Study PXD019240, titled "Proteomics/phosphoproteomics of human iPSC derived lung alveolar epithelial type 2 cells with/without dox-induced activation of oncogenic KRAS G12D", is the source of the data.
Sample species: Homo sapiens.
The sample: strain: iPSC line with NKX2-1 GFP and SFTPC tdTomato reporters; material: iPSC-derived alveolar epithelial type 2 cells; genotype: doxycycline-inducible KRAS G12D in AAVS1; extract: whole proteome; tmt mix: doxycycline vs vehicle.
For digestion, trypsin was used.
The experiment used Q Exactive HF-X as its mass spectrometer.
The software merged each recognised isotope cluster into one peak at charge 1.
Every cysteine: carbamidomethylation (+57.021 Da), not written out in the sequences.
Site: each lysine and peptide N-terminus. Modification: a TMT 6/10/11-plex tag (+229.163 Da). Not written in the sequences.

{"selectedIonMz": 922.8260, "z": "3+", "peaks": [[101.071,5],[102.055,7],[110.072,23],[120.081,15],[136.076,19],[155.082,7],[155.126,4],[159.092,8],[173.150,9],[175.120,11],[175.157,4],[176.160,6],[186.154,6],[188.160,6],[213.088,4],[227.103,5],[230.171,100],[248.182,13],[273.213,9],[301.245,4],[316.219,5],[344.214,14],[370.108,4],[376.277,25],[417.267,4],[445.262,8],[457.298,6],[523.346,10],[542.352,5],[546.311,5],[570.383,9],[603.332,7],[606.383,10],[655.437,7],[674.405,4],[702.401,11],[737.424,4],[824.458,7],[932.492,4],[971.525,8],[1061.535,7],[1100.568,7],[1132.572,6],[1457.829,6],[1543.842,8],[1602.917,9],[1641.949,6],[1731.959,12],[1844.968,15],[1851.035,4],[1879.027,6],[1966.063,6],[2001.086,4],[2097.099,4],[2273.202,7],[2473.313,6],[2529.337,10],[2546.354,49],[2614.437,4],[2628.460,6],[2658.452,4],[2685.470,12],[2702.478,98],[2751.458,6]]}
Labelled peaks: imm. E (102.06), imm. F (120.08), tag ion (230.17), a1 (316.22), b1 (344.21), y1 (376.28), a2 (417.27), b2 (445.26), y2 (523.35), b3 (546.31), b4 (603.33), y3-CH4SO (606.38), a5 (674.41), b5 (702.40), y4-CH4SO (737.42), y5-CH4SO (824.46), b7 (932.49), y6-CH4SO (971.53), b8 (1061.54), y7-CH4SO (1100.57), b9 (1132.57), y8-CH4SO (1457.83), b11 (1602.92), y10-CH4SO (1641.95), b12 (1731.96), a13 (1851.04), b13 (1879.03), b14 (1966.06), y13-CH4SO (2001.09), b15 (2097.10)
Putative peptide: NTTGVTEEALKEFSMM[+15.9949]FK
Estimated confidence: moderate
Next best: NTTGVTEEALKEFSM[+15.9949]MFK - very low